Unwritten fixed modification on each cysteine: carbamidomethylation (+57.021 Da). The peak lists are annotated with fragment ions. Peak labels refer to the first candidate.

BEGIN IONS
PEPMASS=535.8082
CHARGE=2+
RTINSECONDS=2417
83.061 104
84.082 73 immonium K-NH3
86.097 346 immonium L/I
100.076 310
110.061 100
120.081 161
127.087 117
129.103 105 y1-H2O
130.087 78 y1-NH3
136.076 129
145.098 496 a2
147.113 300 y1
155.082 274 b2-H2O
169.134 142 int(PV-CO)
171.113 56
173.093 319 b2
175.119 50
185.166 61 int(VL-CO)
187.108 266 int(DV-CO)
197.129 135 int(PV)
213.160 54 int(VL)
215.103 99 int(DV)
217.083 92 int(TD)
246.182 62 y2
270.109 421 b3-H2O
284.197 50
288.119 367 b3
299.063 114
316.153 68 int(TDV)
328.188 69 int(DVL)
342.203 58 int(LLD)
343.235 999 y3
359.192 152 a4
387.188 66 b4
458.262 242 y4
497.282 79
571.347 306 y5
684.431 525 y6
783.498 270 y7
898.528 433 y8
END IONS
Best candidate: ATDVLLDPVK (prob. 99%)
Formula: C48H83N11O16
Precursor error: -0.1 ppm
Cleavages seen: 8 of 9
Neutral mass: 1069.602 Da
Order taken from the database: A1-T2

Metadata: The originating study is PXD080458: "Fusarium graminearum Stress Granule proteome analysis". Material from Fusarium graminearum was analysed. Conditions of this sample: extract: stress granule-enriched fraction. Enzyme used for proteolysis: trypsin. The mass spectrometer was Q Exactive.